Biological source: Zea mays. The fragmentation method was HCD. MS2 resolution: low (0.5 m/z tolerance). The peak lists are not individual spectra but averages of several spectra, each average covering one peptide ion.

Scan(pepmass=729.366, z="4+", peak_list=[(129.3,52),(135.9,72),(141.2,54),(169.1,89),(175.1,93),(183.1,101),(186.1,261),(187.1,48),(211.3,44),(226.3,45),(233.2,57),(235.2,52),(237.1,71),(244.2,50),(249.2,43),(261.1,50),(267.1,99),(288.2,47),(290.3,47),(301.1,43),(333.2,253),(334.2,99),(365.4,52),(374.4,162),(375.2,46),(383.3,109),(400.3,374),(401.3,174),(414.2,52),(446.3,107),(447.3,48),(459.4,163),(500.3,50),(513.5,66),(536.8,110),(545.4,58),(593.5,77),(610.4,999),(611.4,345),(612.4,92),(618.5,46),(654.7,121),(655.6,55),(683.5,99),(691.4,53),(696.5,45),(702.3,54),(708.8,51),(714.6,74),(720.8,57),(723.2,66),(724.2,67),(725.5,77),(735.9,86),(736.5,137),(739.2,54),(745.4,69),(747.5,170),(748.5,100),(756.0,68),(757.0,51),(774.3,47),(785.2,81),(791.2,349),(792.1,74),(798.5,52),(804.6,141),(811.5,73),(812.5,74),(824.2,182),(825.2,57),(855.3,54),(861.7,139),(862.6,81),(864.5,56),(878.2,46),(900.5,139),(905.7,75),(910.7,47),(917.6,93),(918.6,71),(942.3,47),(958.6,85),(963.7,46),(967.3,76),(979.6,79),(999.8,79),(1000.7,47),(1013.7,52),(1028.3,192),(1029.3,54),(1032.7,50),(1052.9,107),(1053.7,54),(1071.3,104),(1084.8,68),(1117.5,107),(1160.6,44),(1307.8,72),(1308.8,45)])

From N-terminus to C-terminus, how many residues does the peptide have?
Length: 25 residues.

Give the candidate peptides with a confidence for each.
ANFLVHEFFTTHYFQDGIHPIPGAR
Assignment confidence: 0.99

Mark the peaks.
m/z 175.1: y1
m/z 400.3: y4
m/z 513.5: y5
m/z 610.4: y6
m/z 747.5: y7
m/z 374.4: y7^2
m/z 917.6: y9
m/z 459.4: y9^2
m/z 1032.7: y10
m/z 1160.6: y11
m/z 735.9: y13^2
m/z 1052.9: y18^2
m/z 1117.5: y19^2
m/z 791.2: y20^3
m/z 824.2: y21^3
m/z 861.7: y22^3
m/z 186.1: b2
m/z 333.2: b3
m/z 446.3: b4
m/z 545.4: b5
m/z 811.5: b7
m/z 958.6: b8
m/z 878.2: b14^2
m/z 1028.3: b17^2
m/z 383.3: y4-NH3
m/z 900.5: y9-NH3
m/z 169.1: b2-NH3
m/z 536.8: y14^3 or b13^3
m/z 654.7: y12^2 or b11^2
m/z 804.6: y14^2 or b13^2
m/z 611.4: y6 13C
m/z 748.5: y7 13C

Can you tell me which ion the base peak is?
You are looking at y6 at m/z 610.4, which corresponds to the last 6 residues (PIPGAR), charge 1+.

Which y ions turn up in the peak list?
y1, y4, y5, y6, y7, y9, y10, y11, y13, y18, y19, y20, y21 and y22.

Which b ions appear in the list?
b2, b3, b4, b5, b7, b8, b14 and b17.

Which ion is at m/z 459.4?
You are looking at y9^2 at m/z 459.4, which corresponds to the last 9 residues (GIHPIPGAR), charge 2+.